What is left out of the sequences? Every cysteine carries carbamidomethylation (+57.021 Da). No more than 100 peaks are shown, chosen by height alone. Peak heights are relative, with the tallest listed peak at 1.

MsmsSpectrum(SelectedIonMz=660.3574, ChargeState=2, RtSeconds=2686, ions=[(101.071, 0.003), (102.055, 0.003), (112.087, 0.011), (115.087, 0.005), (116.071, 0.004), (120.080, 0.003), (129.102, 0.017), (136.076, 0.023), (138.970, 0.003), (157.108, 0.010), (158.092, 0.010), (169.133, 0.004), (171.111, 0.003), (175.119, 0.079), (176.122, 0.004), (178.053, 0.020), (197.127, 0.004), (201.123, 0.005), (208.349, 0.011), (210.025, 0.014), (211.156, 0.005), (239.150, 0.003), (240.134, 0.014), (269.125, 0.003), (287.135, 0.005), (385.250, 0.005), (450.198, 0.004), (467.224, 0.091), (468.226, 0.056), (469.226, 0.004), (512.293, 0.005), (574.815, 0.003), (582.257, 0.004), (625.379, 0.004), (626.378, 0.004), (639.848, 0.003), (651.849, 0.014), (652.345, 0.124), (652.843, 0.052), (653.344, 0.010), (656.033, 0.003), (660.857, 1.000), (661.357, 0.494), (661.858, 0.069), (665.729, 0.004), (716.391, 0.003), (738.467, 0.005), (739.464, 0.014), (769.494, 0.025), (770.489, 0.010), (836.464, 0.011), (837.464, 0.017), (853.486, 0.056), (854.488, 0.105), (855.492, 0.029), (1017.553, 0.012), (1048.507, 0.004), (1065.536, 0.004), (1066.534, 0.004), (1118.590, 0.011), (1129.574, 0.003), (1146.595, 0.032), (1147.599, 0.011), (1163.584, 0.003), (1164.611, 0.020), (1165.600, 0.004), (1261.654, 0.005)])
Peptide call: RVQQLLDYER (confidence 99%)
PTMs: none; Monoisotopic mass: 1318.6993 Da; Intensity explained: 16%; Bond coverage: 5 of 9; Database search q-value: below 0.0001; From protein: Ribose-5-phosphate isomerase B (RAM_34950, A0A9R0UC65); Precursor neutral mass: 1318.700 Da; Residues whose order the peaks leave open: R1-Q4, Y8-E9
Assignments: 101.07 = immonium Q, 102.06 = immonium E, 112.09 = immonium R-NH3, 136.08 = immonium Y, 157.11 = y1-H2O, 158.09 = y1-NH3, 175.12 = y1, 176.12 = y1 M+1, 239.15 = b2-NH3, 287.14 = y2-NH3, 450.20 = y3-NH3, 467.22 = y3, 468.23 = y3 M+1, 469.23 = y3 M+2, 512.29 = b4, 582.26 = y4, 625.38 = b5, 651.85 = prec-NH3(2+), 738.47 = b6, 836.46 = b7-NH3, 853.49 = b7

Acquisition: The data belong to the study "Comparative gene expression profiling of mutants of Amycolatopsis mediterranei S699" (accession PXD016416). Organism: Amycolatopsis mediterranei S699. Experimental condition: material: cells. The peptides result from digestion with trypsin. What were the spectra measured on? Q Exactive.